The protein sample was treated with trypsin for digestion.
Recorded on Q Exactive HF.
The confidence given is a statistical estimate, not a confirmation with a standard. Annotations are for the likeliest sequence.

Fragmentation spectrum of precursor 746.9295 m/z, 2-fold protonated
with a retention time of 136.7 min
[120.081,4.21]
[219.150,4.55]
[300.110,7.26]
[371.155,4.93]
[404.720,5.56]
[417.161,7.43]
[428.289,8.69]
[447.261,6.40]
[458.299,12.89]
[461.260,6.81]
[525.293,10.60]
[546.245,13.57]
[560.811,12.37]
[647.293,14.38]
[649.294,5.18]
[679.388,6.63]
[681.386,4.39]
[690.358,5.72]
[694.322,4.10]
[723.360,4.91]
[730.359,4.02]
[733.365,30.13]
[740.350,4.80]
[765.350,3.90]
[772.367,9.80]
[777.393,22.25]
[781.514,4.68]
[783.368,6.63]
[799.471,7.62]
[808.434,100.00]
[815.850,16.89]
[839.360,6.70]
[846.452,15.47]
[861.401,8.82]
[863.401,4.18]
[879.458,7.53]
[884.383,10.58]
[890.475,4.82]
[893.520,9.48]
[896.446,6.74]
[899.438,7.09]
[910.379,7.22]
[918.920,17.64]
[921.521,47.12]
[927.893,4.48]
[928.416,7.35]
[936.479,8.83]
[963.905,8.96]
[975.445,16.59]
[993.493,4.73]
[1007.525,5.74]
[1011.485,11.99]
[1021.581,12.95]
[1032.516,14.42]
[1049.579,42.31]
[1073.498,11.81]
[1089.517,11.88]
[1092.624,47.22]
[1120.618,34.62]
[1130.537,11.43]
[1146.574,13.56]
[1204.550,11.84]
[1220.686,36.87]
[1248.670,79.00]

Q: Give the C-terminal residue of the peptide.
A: Leucine or isoleucine (L/I)

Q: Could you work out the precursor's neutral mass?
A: 1491.844 Da, which is the difference m/z − 1.00728 multiplied by 2.

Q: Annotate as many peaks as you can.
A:
  404.720 b8²⁺
  461.260 b9²⁺
  525.293 b10²⁺
  560.811 b11²⁺
  679.388 b7
  681.386 b13²⁺
  808.434 b8
  893.520 a9
  921.521 b9
  1021.581 a10
  1049.579 b10
  1092.624 a11
  1120.618 b11
  1220.686 a12
  1248.670 b12

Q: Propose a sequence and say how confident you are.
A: {"GIRPPSAEIQAQIL": 0.99}

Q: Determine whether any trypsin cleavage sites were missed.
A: Missed sites: 0.

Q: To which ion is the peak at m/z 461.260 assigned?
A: m/z 461.260: b9²⁺, the first 9 residues (GIRPPSAEI), charge 2+.